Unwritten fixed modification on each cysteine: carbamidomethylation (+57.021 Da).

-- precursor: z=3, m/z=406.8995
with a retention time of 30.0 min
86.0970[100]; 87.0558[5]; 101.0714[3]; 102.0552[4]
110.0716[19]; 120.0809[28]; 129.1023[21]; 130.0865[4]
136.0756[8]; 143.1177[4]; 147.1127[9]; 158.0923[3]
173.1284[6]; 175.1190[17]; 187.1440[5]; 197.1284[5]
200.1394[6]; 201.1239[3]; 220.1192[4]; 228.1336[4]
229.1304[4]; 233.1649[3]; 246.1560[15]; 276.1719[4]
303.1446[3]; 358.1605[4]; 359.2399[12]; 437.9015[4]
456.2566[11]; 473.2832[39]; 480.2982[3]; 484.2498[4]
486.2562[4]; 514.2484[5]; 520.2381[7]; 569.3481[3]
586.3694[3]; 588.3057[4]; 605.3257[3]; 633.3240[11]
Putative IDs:
1. FKEDLLNIAR, 99%
Mods: none
Chemical formula: C55H91N15O16
Calculated mass: 1217.6768 Da
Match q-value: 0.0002
From protein: T-complex protein 1 subunit beta (pdam_00014615, A0A3M6UZI5)
Protein positions: 153-162
Neutral mass: 1217.677 Da
Order not fixed by the main ion series: F1-K2, E3-D4
Fragment matches: y1 at 175.1190 | y2 at 246.1560 | y3 at 359.2399 | y4 at 473.2832 | y5 at 586.3694 | b2 at 276.1719 | b4 at 520.2381 | b5 at 633.3240 | y1-NH3 at 158.0923 | y2-NH3 at 229.1304 | y4-NH3 at 456.2566 | a5 at 605.3257 | int LN-CO at 200.1394 | int LN at 228.1336 | int EDL at 358.1605 | int KEDL at 486.2562 | immonium L/I at 86.0970 | immonium N at 87.0558 | immonium E at 102.0552 | immonium F at 120.0809

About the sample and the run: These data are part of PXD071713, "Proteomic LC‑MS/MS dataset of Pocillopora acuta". The sample is from Pocillopora acuta. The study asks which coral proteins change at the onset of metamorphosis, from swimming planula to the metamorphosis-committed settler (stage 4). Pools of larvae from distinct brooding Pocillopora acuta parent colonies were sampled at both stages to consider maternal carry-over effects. Sample details: material: whole larvae (pool of 10); time: planula larva. Proteolytic enzyme: trypsin. Instrument = Q Exactive HF; fragmentation = HCD.